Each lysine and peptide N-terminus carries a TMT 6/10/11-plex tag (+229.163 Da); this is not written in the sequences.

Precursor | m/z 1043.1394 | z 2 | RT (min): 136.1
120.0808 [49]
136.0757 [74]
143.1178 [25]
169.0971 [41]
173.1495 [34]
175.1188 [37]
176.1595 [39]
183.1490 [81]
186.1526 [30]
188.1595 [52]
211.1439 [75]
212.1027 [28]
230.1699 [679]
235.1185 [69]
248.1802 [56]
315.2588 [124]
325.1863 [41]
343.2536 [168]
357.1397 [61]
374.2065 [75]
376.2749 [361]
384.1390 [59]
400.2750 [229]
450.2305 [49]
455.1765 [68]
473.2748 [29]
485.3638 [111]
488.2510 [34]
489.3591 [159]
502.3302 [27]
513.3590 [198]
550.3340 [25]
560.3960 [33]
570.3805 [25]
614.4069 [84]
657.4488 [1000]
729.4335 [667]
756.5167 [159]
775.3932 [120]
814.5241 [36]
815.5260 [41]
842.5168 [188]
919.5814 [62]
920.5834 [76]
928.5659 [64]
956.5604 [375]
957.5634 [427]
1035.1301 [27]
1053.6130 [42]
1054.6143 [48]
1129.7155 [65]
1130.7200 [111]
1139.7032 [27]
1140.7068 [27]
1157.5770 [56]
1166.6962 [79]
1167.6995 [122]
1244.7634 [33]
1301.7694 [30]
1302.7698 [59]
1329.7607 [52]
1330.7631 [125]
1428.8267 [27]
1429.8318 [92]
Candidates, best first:
1. LGITDINPLYVPALK (99%)
Modifications: only the fixed ones
Molecular formula: C93[13C]8H167N19[15N]2O25
Theoretical neutral mass: 2084.2651 Da
Mass error: -0.4 ppm
Bonds covered: 14 of 14
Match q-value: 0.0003
Protein: Cysteine protease (Atg4a, Q9VPW2)
Protein's organism: Drosophila melanogaster
Measured neutral mass: 2084.264 Da
Order taken from the database: none
Peak annotations:
- immonium Y, 136.0757
- PA internal, 169.0971
- PL-CO internal, 183.1490
- PL internal, 211.1439
- NP internal, 212.1027
- tag ion, 230.1699
- a1, 315.2588
- INP internal, 325.1863
- b1, 343.2536
- PLY internal, 374.2065
- y1, 376.2749
- b2, 400.2750
- PLYV internal, 473.2748
- a3, 485.3638
- NPLY internal, 488.2510
- y2, 489.3591
- b3, 513.3590
- y3, 560.3960
- b4, 614.4069
- y4, 657.4488
- b5, 729.4335
- y5, 756.5167
- a6, 814.5241
- b6, 842.5168
- y6, 919.5814
- a7, 928.5659
- b7, 956.5604
- b7 13C, 957.5634
- b8, 1053.6130
- b8 13C, 1054.6143
- y8, 1129.7155
- b9, 1166.6962
- a10, 1301.7694
- b10, 1329.7607
- b11, 1428.8267

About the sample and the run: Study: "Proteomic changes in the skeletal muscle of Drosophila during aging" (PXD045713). Species of origin: Drosophila melanogaster. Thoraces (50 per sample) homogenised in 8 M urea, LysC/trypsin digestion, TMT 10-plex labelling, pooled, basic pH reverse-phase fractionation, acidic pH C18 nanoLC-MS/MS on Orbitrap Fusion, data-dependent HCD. The digestion used trypsin. The instrument was Orbitrap Fusion, and the fragmentation method was HCD.